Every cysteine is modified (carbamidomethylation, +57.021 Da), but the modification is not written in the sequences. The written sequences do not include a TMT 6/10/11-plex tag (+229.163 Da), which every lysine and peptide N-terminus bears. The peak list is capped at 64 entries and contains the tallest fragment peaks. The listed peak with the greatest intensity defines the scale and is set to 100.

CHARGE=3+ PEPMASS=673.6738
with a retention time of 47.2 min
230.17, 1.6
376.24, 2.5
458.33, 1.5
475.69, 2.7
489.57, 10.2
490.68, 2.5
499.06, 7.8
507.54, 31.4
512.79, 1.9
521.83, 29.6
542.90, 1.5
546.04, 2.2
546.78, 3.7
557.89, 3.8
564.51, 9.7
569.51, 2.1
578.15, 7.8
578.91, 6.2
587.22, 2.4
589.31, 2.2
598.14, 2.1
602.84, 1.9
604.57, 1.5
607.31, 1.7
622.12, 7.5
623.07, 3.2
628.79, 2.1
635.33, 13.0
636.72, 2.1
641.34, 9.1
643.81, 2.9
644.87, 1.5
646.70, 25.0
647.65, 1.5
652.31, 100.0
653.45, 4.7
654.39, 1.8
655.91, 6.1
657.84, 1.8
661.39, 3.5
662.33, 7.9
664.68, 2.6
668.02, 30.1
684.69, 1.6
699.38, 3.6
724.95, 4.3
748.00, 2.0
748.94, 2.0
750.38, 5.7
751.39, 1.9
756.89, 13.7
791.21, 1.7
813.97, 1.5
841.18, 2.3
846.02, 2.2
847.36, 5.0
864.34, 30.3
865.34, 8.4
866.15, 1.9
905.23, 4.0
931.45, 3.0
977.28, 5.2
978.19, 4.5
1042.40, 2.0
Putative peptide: VEEGM[Oxidation]NHINQDMK - high
Mods: oxidation on M5 | Formula: C78[13C]8H141N21[15N]2O28S2 | Precursor error: +1.4 ppm | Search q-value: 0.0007 | Protein match: Isoform 2 of Synaptosomal-associated protein 25 (SNAP25, P60880-2) | Position in protein: 60-72 | Organism: Homo sapiens | Precursor neutral mass: 2018.000 Da | Order not fixed by the main ion series: G4-N6
Assignments:
376.24  y1+
489.57  y6++
507.54  y2+
521.83  b7++
557.89  y7++
564.51  y12+++
578.15  b8++
587.22  b3+
622.12  y3+
623.07  y3+ iso1
635.33  b9++
699.38  b10++
750.38  y4+
751.39  y4+ iso1
756.89  b11++
847.36  y5-NH3+
864.34  y5+
865.34  y5+ iso1
905.23  b6+
977.28  y6+
1042.40  b7+

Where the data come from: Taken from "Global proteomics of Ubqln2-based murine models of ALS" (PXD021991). Organisms in this study: Homo sapiens and Mus musculus. Conditions of this sample: material: hippocampus; tmt channels: Ubqln2 knockout and wild type littermates mixed; method: TMT10-plex SPS-MS3, Orbitrap Fusion; fraction: 12. Digestion: trypsin. Tandem mass spectra were obtained by CID. Fragment masses are of low resolution, good to about 0.5 m/z.